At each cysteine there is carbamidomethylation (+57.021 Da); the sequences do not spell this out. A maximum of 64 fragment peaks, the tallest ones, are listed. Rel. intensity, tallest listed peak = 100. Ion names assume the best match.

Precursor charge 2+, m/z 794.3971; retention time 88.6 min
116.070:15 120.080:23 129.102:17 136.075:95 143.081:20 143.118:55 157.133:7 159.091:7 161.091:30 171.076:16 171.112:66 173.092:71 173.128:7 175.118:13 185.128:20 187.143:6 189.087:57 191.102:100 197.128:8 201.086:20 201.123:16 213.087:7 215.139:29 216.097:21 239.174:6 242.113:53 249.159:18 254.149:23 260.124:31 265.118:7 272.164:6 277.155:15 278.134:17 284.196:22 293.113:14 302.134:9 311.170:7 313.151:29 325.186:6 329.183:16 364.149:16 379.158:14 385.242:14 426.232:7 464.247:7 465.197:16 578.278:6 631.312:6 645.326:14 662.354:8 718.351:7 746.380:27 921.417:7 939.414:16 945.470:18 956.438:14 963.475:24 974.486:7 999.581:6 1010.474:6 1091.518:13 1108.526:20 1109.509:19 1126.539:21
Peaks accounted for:
imm(Y)	136.075
a2	143.118
internal-IA-CO	157.133
internal-ST-CO	161.091
internal-ST-H2O	171.076
b2	171.112
y2-H2O	173.092
internal-IA	185.128
internal-LT-CO	187.143
internal-ST	189.087
y2	191.102
internal-LT-H2O	197.128
internal-AE	201.086
internal-LT	215.139
internal-TN	216.097
internal-YI-CO	249.159
y3-H2O	260.124
internal-YT	265.118
internal-YI	277.155
y3	278.134
b3	284.196
internal-EY	293.113
internal-TAE	302.134
internal-LTN-H2O	311.170
internal-LTN	329.183
internal-AEY	364.149
internal-TNY	379.158
b4	385.242
internal-YTAE	465.197
b6-NH3	645.326
b6	662.354
b9-H2O	945.470
b9	963.475
b10-H2O	1108.526
b10-NH3	1109.509
b10	1126.539
Putative peptide: GILTNYTAEYIASTA, 99%
Mods: none
Calculated mass: 1586.7828 Da
Mass error: -2.0 ppm
Intensity explained: 72%
Backbone bonds with an ion: 8 of 14
Protein: ATP synthase subunit alpha (PANT1444_LOCUS12578, A0A7S0HS29)
Neutral mass: 1586.780 Da
Residues whose order the peaks leave open: G1-I2, N5-Y6, T7-E9, I11-A12, T14-A15

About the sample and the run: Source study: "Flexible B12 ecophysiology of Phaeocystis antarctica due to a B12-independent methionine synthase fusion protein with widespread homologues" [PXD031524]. Sample organism: Phaeocystis antarctica. Proteolytic enzyme: trypsin. What were the spectra measured on? Q Exactive.